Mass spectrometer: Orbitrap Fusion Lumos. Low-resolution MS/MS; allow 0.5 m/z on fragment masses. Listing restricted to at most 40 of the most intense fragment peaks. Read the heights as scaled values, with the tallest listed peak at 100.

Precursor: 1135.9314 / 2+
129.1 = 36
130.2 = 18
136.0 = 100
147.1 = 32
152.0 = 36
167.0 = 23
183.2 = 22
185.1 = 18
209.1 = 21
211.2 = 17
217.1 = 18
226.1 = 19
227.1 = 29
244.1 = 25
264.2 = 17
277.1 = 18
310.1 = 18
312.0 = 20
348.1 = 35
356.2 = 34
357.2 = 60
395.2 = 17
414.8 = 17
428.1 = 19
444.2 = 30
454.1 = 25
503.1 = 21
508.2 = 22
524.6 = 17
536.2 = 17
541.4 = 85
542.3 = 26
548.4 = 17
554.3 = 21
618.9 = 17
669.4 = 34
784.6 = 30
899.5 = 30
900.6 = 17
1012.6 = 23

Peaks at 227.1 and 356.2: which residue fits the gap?
Observed difference: 129.1. Matching residue: glutamate (E). Residue mass: 129.0.

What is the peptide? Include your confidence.
(pyro)-QDEM(ox)DES(ph)DDDLDDKPSPIK 99%

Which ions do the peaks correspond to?
541.4 is y5 | 357.2 is y3 | 129.1 is y1-18 | 356.2 is b3 | 669.4 is y6 | 147.1 is y1 | 784.6 is y7 | 899.5 is y8 | 444.2 is y4 | 227.1 is b2 | 542.3 is y5 13C | 1012.6 is y9 | 209.1 is b2-18 | 503.1 is b4 | 900.6 is y8 13C

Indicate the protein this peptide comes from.
Arf-GAP with SH3 domain, ANK repeat and PH domain-containing protein 1 (Asap1, Q9QWY8), residues 726 to 744.